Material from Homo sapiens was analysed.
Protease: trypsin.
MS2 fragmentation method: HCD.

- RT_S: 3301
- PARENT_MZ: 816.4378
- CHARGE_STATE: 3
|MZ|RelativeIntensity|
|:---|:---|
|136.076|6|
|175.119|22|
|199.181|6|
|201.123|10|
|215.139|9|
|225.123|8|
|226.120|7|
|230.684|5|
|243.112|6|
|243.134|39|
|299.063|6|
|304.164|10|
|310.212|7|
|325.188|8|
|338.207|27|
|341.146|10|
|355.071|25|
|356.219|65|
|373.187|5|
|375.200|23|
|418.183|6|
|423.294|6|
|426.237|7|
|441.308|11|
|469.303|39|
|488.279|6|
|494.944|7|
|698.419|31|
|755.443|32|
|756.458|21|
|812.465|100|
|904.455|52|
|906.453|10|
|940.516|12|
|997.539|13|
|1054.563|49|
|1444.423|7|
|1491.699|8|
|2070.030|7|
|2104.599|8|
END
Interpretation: ELLLPQDAGGPTSLGGGAGGPLLAER isolated at M+1
Confidence: strong
Lower-ranked matches: nothing close
Mods: none
From protein: Zinc finger and BTB domain-containing protein 10 (ZBTB10, Q96DT7)
Protein positions: 93-118
Precursor neutral mass: 2446.292 Da (M+1 peak)
Order taken from the database: E1-L2, P5-L14, G17-A18, P21-L22
Annotated peaks:
  812.465 y(8)+
  356.219 b(3)+
  1054.563 y(12)+
  243.134 b(2)+
  469.303 b(4)+
  755.443 y(7)+
  698.419 y(6)+
  338.207 b(3)-H2O+
  375.200 y(3)+
  175.119 y(1)+
  997.539 y(11)+
  940.516 y(10)+
  441.308 a(4)+
  201.123 int SL
  304.164 y(2)+
  341.146 int PQD
  215.139 a(2)+
  325.188 int GGPL
  225.123 b(2)-H2O+
  226.120 int PQ
  488.279 y(4)+